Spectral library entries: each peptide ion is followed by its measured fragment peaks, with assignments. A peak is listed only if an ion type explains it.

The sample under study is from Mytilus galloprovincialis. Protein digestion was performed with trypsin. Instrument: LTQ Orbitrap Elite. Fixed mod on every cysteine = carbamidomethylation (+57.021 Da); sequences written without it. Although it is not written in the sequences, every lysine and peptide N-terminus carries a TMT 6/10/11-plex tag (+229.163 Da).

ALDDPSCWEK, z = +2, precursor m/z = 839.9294
1303.58  120 b9+
1035.52  933 y6+
691.40  151 y3+
644.34  1000 b4+
529.32  344 b3+
505.32  128 y2+
414.29  157 b2+
376.27  122 y1+
301.21  246 b1+
273.21  161 a1+
230.17  576 whole tag
Reliability: high, 99%

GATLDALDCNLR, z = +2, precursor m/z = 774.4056
1261.62  122 y11+
1190.58  144 y10+
1146.56  116 b9+
1089.54  107 y9+
986.54  427 b8+
976.45  186 y8+
871.51  118 b7+
861.43  1000 y7+
758.42  640 b6+
687.39  927 b5+
677.30  64 y5+
572.36  144 b4+
562.28  839 y4+
545.25  96 y4-NH3+
544.36  65 a4+
459.28  230 b3+
388.17  75 int. CNL
385.22  120 y3-NH3+
358.23  182 b2+
330.23  152 a2+
300.16  84 int. LDA
287.19  274 b1+
230.17  521 whole tag
175.12  351 y1+
133.04  137 immonium C(cam)
Reliability: high, 99%

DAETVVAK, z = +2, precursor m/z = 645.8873
1290.77  296 precursor+
946.57  153 y7+
915.49  370 b7+
875.54  158 y6+
844.46  726 b6+
746.50  414 y5+
745.39  820 b5+
727.38  204 b5-H2O+
717.40  328 a5+
628.31  127 b4-H2O+
546.38  542 y3+
545.28  612 b3+
517.28  181 a3+
447.31  324 y2+
416.23  156 b2+
388.24  172 a2+
376.28  380 y1+
345.20  491 b1+
230.17  1000 whole tag
Reliability: high, 99%